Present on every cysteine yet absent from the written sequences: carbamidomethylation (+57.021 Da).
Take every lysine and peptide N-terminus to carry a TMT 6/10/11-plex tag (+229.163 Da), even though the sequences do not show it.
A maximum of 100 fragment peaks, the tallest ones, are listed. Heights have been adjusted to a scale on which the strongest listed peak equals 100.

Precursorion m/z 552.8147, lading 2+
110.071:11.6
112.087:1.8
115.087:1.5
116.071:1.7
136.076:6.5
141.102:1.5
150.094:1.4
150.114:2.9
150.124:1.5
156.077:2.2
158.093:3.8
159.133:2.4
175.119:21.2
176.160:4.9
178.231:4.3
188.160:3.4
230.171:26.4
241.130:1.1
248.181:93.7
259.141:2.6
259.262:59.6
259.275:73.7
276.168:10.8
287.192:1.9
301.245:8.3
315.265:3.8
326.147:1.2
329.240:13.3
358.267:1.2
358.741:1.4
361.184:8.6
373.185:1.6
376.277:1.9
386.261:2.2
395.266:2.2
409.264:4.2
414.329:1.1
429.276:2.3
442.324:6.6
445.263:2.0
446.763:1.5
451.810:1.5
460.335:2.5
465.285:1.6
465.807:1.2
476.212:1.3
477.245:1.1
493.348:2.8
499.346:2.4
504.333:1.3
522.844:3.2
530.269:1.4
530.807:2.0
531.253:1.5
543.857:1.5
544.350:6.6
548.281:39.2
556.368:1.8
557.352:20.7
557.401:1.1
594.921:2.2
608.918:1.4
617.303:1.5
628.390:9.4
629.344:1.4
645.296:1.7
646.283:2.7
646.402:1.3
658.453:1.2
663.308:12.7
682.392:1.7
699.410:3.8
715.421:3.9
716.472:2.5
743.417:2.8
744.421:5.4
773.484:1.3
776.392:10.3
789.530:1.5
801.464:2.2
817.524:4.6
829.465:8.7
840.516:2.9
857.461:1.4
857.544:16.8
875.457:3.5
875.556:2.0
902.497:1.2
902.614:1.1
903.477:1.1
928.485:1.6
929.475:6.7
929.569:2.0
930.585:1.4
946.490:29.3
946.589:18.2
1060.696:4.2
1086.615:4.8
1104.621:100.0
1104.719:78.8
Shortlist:
- VIN[Deamidated]ASNTR 99%
Formula: C43[13C]4H82N13[15N]O16; Theoretical neutral mass: 1103.6138 Da; Matched intensity: 36%; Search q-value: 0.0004
Peak assignments: parent 1104.62, y5 548.28, cleaved tag 230.17, y1 175.12, b3 557.35, b1 329.24, y6 663.31, y2 276.17, y7 776.39, b4 628.39, b6 829.47, a1 301.25, b2 442.32, b5 715.42, y1-NH3 158.09, y6-NH3 646.28, y2-NH3 259.14, immonium R-NH3 112.09, y6-H2O 645.30, y3-NH3 373.19, y5-NH3 531.25, y5-H2O 530.27, a2 414.33, y4 477.25

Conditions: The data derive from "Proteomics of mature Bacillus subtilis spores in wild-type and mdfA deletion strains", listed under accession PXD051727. The sample was obtained from Bacillus subtilis PY79. Recorded for this sample: strain: PY79; material: mature spores; extract: high pH reversed-phase peptide fraction; fraction: 8. Digest: trypsin. Instrument used: Orbitrap Fusion.